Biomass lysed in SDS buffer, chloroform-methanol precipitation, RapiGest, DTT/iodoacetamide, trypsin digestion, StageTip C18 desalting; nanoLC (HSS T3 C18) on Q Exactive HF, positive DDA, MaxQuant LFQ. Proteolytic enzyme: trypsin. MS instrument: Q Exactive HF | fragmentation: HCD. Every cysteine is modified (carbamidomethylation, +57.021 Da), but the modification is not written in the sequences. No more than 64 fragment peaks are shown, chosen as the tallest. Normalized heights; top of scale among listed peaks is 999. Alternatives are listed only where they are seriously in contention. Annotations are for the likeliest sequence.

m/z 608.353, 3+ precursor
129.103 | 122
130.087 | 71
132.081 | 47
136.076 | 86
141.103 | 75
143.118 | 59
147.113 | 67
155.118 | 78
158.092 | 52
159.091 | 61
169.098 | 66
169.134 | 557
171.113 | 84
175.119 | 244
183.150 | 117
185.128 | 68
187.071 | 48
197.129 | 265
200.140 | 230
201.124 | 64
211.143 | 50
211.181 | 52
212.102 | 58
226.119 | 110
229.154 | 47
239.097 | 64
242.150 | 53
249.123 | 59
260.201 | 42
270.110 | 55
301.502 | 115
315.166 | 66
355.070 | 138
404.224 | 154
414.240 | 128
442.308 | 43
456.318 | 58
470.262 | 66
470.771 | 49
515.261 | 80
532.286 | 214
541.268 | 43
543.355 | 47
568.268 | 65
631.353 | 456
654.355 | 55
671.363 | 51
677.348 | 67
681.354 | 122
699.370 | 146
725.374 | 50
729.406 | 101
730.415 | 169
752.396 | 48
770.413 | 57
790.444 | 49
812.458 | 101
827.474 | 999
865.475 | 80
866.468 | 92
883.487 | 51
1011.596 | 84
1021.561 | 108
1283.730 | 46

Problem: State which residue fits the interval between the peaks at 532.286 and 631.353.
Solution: The gap equals 99.067 and corresponds to valine (V), which has a residue mass of 99.068.

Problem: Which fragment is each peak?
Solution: a2 (143.118), y1-NH3 (158.092), int PV-CO (169.134), b2 (171.113), y1 (175.119), int LP-CO (183.150), int AL (185.128), int GE (187.071), int PV (197.129), int LP (211.143), int GAL (242.150), int VQS (315.166), y4 (404.224), y8++ (414.240), y5-NH3 (515.261), y5 (532.286), b7-H2O (568.268), y6 (631.353), b8-H2O (681.354), b8 (699.370), y7 (730.415), b9 (812.458), y8 (827.474), b10-H2O (865.475), b10 (883.487), y10 (1011.596)

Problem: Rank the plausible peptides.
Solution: LGEGTGALLALPVVQSAAR [confident, 99%]